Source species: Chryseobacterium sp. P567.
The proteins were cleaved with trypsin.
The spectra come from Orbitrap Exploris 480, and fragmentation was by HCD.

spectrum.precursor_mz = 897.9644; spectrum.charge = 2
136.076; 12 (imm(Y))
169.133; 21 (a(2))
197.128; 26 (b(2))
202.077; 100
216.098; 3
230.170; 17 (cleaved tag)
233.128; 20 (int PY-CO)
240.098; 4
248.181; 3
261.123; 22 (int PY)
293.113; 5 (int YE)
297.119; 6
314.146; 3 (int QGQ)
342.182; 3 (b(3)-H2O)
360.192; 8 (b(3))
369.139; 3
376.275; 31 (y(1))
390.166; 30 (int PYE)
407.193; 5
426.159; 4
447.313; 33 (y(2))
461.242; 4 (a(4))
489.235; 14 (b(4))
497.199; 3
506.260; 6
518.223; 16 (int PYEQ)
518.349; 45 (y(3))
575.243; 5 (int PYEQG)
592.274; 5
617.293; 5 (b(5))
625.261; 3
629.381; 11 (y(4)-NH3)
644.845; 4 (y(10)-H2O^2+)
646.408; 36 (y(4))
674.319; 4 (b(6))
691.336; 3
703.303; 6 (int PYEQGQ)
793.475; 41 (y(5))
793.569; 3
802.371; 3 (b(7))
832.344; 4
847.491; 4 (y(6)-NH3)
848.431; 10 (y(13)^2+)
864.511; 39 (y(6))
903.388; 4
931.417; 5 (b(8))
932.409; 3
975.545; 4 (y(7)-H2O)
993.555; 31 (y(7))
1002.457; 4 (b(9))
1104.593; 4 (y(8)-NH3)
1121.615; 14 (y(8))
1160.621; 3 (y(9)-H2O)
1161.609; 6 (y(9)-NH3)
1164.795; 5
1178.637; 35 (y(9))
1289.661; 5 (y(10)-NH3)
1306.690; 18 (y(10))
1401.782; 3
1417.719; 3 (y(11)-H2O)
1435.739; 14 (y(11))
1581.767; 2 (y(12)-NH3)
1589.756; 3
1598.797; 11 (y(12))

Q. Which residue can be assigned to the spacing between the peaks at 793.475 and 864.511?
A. The distance between the peaks is 71.036, which fits the residue mass of alanine (A), 71.037.

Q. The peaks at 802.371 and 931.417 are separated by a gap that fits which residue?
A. A difference of 129.046 is observed; it matches glutamate (E), residue mass 129.043.

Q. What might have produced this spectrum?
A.
1. VPYEQGQEAFQAAK(+229.16): high, 99%